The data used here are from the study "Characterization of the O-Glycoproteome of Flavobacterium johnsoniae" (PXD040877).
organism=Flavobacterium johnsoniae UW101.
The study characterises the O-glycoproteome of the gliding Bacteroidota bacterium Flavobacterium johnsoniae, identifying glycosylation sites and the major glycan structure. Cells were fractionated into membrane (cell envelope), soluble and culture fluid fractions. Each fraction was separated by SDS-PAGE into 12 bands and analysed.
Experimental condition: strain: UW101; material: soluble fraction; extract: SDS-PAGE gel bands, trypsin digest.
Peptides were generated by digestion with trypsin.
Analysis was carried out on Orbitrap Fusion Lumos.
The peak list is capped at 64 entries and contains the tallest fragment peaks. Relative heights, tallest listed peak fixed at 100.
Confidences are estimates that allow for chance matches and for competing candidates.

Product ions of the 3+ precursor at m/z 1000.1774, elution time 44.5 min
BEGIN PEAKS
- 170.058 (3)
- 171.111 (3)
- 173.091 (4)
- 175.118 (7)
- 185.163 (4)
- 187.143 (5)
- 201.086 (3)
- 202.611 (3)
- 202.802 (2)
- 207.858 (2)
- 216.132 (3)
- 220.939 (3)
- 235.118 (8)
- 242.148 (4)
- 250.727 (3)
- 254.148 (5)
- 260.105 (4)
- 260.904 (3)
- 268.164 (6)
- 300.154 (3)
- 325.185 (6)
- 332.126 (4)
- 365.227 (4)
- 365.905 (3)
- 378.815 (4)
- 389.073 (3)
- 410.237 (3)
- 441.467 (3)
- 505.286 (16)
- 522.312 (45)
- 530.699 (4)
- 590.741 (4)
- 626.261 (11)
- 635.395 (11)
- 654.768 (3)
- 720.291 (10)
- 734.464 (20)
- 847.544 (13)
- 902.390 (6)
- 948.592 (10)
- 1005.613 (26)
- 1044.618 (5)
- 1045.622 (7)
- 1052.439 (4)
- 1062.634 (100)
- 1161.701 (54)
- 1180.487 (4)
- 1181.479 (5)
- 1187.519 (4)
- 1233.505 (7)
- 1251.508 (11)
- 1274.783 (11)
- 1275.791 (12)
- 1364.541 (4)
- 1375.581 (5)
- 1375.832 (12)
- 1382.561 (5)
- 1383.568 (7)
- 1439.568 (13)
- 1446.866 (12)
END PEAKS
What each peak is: 175.118 (y1 +R), 522.312 (y4 +PHL), 635.395 (y5 +I), 734.464 (y6 +V), 847.544 (y7 +I), 948.592 (y8 +T), 1005.613 (y9 +G), 1062.634 (y10 +G), 1161.701 (y11 +V), 1274.783 (y12 +L), 1375.832 (y13 +T), 1446.866 (y14 +A), 300.154 (b3 +EGI), 1180.487 (b10), 590.741 (b10++), 1251.508 (b11 +A), 626.261 (b11++), 1382.561 (b12 +M), 1439.568 (b13 +G), 720.291 (b13++), 505.286 (y4-NH3), 1044.618 (y10-H2O), 902.390 (b8-H2O), 1187.519 (b11-CH4SO), 1233.505 (b11-H2O), 1364.541 (b12-H2O), 1375.581 (b13-CH4SO), 171.111 (GI internal), 173.091 (AT internal), 201.086 (EA internal), 216.132 (SK internal), 235.118 (PH internal), 242.148 (GIA internal), 260.105 (AMG internal), 332.126 (MEA internal), 1275.791 (y12 M+1), 1383.568 (b12 M+1)
Best candidate: EGISKEEM[+15.9949]MEAMGIATLVGGTIVIPHLR - probable; alternatively EGISKEEMM[+15.9949]EAMGIATLVGGTIVIPHLR - unlikely
Modified residues: oxidation on M8; Monoisotopic mass: 2997.5337 Da; Precursor mass error: -7.8 ppm; Residues the ladder does not order: E1-I3, S4-E10, P25-L27